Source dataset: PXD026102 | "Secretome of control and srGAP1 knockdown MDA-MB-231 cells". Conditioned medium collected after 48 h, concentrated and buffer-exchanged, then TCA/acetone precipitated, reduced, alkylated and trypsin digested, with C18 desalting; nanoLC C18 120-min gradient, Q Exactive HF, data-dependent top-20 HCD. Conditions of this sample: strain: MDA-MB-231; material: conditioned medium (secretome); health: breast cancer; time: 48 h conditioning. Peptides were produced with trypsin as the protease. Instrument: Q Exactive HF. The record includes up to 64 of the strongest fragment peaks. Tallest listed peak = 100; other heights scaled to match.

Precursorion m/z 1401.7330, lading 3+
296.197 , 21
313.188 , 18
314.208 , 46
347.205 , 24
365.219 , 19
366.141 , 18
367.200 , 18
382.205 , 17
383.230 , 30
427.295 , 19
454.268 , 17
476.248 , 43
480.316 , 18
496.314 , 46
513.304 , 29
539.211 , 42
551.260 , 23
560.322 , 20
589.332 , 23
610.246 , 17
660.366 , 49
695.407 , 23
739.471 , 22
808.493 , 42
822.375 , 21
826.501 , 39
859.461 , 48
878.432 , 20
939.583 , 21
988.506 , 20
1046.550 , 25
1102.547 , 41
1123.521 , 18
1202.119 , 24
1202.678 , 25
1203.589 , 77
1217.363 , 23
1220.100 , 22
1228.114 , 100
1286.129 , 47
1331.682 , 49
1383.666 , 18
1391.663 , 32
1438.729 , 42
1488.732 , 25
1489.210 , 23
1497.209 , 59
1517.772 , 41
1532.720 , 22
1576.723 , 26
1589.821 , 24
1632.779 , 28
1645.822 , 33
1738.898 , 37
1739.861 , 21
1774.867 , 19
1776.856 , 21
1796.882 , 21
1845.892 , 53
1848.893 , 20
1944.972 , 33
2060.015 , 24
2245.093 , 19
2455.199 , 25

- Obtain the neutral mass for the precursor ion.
  4202.177 Da, calculated as (m/z − 1.00728) × 3.

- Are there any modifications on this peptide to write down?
  None.

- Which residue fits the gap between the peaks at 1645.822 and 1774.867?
  Here the gap is 129.045, a match for glutamate (E) with its residue mass of 129.043.

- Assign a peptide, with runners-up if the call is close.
  TVLLSIQALLSAPNPDDPLANDVAEQWKTNEAQAIETAR
Confidence: 0.99
Competing matches: n/a

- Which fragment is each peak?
  * 296.197 = b3-H2O
* 313.188 = int IQA
* 314.208 = b3
* 347.205 = y3
* 427.295 = b4
* 476.248 = y4
* 496.314 = b5-H2O
* 539.211 = int PNPDD
* 589.332 = y5
* 660.366 = y6
* 808.493 = b8-H2O
* 826.501 = b8
* 859.461 = y8
* 939.583 = b9
* 988.506 = y9
* 1102.547 = y10
* 1203.589 = y11
* 1228.114 = y22++
* 1331.682 = y12
* 1391.663 = y25++
* 1497.209 = y27++
* 1517.772 = y13
* 1532.720 = y28++
* 1632.779 = y30++
* 1645.822 = y14
* 1774.867 = y15
* 1845.892 = y16
* 1944.972 = y17
* 2060.015 = y18
* 2245.093 = y20
* 2455.199 = y22

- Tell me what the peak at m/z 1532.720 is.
  m/z 1532.720, ion y28++, the last 28 residues (APNPDDPLANDVAEQWKTNEAQAIETAR), charge 2+.

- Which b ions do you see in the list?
  b3, b4, b8 and b9.

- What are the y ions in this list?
  y3, y4, y5, y6, y8, y9, y10, y11, y12, y13, y14, y15, y16, y17, y18, y20, y22, y25, y27, y28 and y30.